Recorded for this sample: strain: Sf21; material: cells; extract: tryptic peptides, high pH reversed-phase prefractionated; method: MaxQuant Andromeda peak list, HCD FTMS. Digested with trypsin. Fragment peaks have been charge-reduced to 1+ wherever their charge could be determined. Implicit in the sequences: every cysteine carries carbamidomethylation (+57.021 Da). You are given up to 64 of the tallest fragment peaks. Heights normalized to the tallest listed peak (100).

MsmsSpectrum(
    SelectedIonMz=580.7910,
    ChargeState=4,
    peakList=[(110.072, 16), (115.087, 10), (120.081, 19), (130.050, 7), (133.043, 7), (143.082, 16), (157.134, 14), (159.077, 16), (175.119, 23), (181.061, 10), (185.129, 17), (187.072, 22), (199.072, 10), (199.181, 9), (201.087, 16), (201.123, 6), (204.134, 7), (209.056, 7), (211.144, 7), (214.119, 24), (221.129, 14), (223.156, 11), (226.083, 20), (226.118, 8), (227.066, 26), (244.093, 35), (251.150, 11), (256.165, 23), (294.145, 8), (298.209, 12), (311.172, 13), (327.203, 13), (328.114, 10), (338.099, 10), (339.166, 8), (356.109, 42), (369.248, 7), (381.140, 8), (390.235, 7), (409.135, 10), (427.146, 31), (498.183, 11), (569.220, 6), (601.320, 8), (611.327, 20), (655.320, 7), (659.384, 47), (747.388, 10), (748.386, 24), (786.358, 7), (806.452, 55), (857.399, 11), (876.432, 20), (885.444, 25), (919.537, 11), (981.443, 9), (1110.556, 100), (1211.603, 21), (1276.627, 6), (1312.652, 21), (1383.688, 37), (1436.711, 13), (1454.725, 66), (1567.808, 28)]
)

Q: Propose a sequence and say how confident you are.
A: (-17.03)-QDEAAAALLAATTPQHHHVAER
Match confidence: 0.99

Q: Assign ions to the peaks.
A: 175.119 (y1) | 611.327 (y5) | 748.386 (y6) | 885.444 (y7) | 1110.556 (y9) | 1211.603 (y10) | 1312.652 (y11) | 1383.688 (y12) | 1454.725 (y13) | 1567.808 (y14) | 227.066 (b2) | 356.109 (b3) | 427.146 (b4) | 498.183 (b5) | 569.220 (b6) | 1436.711 (y13-H2O) | 209.056 (b2-H2O) | 338.099 (b3-H2O) | 409.135 (b4-H2O) | 199.072 (a2) | 328.114 (a3) | 115.087 (internal AA-CO) | 143.082 (internal AA) | 157.134 (internal AL-CO) | 185.129 (internal AL) | 201.087 (internal EA) | 214.119 (internal AAA) | 226.118 (internal PQ) | 256.165 (internal AAL) | 327.203 (internal AAAL) | 369.248 (internal AALL) | 110.072 (imm H)

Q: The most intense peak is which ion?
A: Assignment for m/z 1110.556: y9, i.e. the last 9 residues (PQHHHVAER), charge 1+.

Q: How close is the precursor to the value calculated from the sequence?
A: The m/z should be 580.7912 in theory, so the error is -0.3 ppm.

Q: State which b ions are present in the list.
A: b2, b3, b4, b5 and b6.